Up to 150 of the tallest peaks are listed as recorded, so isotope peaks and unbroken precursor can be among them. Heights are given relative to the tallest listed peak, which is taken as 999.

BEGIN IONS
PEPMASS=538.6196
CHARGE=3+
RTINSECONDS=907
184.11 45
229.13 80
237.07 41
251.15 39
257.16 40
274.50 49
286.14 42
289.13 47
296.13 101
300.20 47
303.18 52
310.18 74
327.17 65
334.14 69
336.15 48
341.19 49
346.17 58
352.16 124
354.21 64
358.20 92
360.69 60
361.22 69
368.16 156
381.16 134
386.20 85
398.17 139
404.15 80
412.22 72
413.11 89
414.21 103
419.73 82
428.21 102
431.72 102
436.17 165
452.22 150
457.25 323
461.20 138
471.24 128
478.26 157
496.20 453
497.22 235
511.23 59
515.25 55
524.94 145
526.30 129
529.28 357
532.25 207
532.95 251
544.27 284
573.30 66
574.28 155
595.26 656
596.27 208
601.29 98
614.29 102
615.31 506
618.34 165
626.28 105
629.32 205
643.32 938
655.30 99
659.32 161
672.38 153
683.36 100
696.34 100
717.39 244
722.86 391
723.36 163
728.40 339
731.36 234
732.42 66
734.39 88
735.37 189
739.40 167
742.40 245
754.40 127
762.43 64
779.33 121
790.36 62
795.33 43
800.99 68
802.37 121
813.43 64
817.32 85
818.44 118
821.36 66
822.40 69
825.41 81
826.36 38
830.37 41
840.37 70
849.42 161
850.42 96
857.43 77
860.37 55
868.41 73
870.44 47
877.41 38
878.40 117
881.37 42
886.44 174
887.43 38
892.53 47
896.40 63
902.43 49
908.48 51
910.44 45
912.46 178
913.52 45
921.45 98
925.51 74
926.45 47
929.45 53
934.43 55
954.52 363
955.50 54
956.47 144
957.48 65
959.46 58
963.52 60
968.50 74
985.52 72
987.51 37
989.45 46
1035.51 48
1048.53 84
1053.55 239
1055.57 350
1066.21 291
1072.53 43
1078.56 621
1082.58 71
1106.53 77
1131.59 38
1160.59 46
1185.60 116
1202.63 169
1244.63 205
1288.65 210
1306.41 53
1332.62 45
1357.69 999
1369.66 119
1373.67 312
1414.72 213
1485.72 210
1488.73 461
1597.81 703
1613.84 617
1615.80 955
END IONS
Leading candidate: KQTACKPEIAYAYK
Confidence in the match: 99%
Modifications: none
Theoretical neutral mass: 1612.8283 Da
Mass error: +5.4 ppm
Share of listed intensity explained: 25%
Bond coverage: 10 of 13
Protein: Complement C5 (C5, P01031)
Species: Homo sapiens
Fragment ions:
310.18  y2
544.27  y4
615.31  y5
728.40  y6
857.43  y7
1082.58  y9
1185.60  y10
1357.69  y12
1485.72  y13
257.16  b2
358.20  b3
532.25  b5
886.44  b8
412.22  b4-NH3
643.32  b6-NH3
739.40  b7-H2O
1053.55  b10-NH3
532.95  precursor-NH3³⁺
1613.84  precursor
398.17  int(YAY)
574.28  int(PEIAY)

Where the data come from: The sample under study is from Homo sapiens. Leaflet tissue homogenised in T-PER with protease inhibitors, acetone precipitation, urea, DTT/iodoacetamide, trypsin digestion, C18 ZipTip desalting; nanoUHPLC C18 (Bruker Fifteen column), timsTOF Pro DDA-PASEF, positive mode. Digested with trypsin.